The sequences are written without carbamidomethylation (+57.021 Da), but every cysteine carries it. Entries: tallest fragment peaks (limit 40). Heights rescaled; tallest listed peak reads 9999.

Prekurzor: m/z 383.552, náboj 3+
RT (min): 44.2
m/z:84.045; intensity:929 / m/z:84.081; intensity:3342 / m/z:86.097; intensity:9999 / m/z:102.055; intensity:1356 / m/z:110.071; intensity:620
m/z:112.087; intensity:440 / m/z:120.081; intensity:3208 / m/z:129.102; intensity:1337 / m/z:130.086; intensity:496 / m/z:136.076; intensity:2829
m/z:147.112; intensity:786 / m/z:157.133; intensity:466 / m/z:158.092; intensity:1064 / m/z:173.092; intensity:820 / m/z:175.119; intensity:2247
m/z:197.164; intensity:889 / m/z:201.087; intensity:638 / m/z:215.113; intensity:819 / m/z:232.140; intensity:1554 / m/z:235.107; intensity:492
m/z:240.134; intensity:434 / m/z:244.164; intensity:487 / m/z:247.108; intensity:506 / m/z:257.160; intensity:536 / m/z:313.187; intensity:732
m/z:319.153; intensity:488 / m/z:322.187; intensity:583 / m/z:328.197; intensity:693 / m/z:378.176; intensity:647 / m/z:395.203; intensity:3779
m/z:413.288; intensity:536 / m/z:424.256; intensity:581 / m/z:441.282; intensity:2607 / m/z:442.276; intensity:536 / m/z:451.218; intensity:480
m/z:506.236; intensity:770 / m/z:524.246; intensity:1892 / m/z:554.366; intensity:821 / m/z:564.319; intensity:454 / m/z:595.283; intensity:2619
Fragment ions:
175.12  y(1) +R
232.14  y(2) +G
395.20  y(3) +Y
524.25  y(4) +E
595.28  y(5) +A
257.16  b(2) +KQ
328.20  b(3) +A
441.28  b(4) +I
554.37  b(5) +I
158.09  y(1)-NH3
215.11  y(2)-NH3
378.18  y(3)-NH3
506.24  y(4)-H2O
240.13  b(2)-NH3
120.08  b(2)-H2O++
424.26  b(4)-NH3
413.29  a(4)
173.09  internal AE-CO
201.09  internal AE
313.19  internal QAI
84.05  imm. E-H2O
84.08  imm. K-NH3
86.10  imm. L/I
102.06  imm. E
112.09  imm. R-NH3
136.08  imm. Y
Possible peptides:
#1 KQAIIAEYGR (prob. 0.99)
Modified residues: none
Calculated monoisotopic mass: 1147.6350 Da
Intensity explained: 84%
Bond coverage: 8 of 9
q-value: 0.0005

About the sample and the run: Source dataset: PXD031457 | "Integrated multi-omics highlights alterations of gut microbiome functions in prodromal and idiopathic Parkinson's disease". The sample: organism: human gut metagenome; material: feces; clinical group: idiopathic REM sleep behaviour disorder. The sample was digested using trypsin. Mass spectrometer: Q Exactive HF.